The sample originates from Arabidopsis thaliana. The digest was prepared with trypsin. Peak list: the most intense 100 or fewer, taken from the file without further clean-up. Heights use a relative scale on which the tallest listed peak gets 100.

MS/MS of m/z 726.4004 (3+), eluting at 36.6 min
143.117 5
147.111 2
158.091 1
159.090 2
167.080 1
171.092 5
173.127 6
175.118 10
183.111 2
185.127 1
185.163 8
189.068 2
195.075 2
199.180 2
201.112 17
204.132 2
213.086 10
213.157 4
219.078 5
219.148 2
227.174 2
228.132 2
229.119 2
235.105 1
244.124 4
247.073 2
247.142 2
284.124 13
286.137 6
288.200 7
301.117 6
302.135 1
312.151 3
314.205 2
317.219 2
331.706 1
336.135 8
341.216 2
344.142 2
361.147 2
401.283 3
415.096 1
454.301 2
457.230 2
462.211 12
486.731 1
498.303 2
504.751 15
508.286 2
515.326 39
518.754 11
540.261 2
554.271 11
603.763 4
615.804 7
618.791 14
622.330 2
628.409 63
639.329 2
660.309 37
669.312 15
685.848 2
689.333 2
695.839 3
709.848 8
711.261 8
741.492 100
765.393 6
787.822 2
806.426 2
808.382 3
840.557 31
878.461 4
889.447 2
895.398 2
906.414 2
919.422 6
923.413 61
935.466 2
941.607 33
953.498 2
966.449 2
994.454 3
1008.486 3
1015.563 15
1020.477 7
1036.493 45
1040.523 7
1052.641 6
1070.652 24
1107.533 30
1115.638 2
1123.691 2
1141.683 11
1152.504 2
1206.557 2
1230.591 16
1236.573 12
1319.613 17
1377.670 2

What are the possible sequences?
LVTGHNADDIAETVLLNILR - 0.99

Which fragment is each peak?
175.118 y1 | 288.200 y2 | 401.283 y3 | 515.326 y4 | 628.409 y5 | 741.492 y6 | 840.557 y7 | 941.607 y8 | 1070.652 y9 | 1141.683 y10 | 213.157 b2 | 314.205 b3 | 508.286 b5 | 622.330 b6 | 808.382 b8 | 923.413 b9 | 462.211 b9²⁺ | 1036.493 b10 | 518.754 b10²⁺ | 1107.533 b11 | 554.271 b11²⁺ | 1236.573 b12 | 618.791 b12²⁺ | 669.312 b13²⁺ | 158.091 y1-NH3 | 498.303 y4-NH3 | 1052.641 y9-H2O | 1319.613 b13-H2O | 660.309 b13-H2O²⁺ | 709.848 b14-H2O²⁺ | 185.163 a2 | 185.127 internal-IA | 199.180 internal-LL-CO | 227.174 internal-LL | 228.132 internal-LN | 284.124 internal-AET-H2O | 302.135 internal-AET | 341.216 internal-LLN | 344.142 internal-DDI | 454.301 internal-LLNI

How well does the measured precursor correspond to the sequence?
The deviation from the calculated m/z of 726.4023 is -2.7 ppm.

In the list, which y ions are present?
y1, y2, y3, y4, y5, y6, y7, y8, y9 and y10.

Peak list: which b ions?
b2, b3, b5, b6, b8, b9, b10, b11, b12 and b13.

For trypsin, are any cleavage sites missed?
None were missed.